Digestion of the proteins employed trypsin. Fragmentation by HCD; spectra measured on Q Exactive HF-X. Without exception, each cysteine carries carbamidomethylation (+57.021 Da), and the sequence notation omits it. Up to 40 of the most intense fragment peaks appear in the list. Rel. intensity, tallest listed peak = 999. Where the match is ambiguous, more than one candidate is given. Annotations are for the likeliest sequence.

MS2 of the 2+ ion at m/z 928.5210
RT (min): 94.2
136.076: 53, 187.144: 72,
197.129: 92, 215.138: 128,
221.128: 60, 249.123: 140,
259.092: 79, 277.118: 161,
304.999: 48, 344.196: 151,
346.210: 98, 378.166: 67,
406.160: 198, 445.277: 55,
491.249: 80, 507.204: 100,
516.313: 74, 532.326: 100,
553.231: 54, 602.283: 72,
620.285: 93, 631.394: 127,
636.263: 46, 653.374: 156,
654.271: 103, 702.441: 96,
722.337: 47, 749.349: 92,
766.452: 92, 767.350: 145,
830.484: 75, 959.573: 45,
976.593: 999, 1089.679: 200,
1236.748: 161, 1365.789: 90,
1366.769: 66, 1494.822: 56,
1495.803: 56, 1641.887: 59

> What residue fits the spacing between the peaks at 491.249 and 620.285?
The match is glutamate (E): gap 129.036, residue mass 129.043.

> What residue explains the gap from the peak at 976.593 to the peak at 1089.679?
The spacing of 113.086 matches leucine or isoleucine (L/I), whose residue mass is 113.084.

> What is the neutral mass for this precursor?
That works out to 1855.027 Da: (m/z − 1.00728) × 2.

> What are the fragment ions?
346.210 is y3 +AQK | 445.277 is y4 +V | 516.313 is y5 +A | 653.374 is y6 +H | 766.452 is y7 +L | 976.593 is y9 +PI | 1089.679 is y10 +L | 1236.748 is y11 +F | 1365.789 is y12 +E | 1494.822 is y13 +E | 1641.887 is y14 +F | 215.138 is b2 +IT | 491.249 is b4 +FE | 620.285 is b5 +E | 767.350 is b6 +F | 959.573 is y9-NH3 | 197.129 is b2-H2O | 344.196 is b3-H2O | 602.283 is b5-H2O | 749.349 is b6-H2O | 187.144 is a2 | 221.128 is int(TF-CO) | 249.123 is int(TF) | 259.092 is int(EE) | 277.118 is int(FE) | 378.166 is int(TFE) | 406.160 is int(FEE) | 507.204 is int(TFEE) | 532.326 is int(PILHA) | 553.231 is int(FEEF) | 631.394 is int(PILHAV)

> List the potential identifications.
ITFEEFLPILHAVAQK
Conf.: 99%
Not ruled out: nothing close

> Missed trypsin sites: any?
None were missed.

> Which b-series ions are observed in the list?
b2, b4, b5 and b6.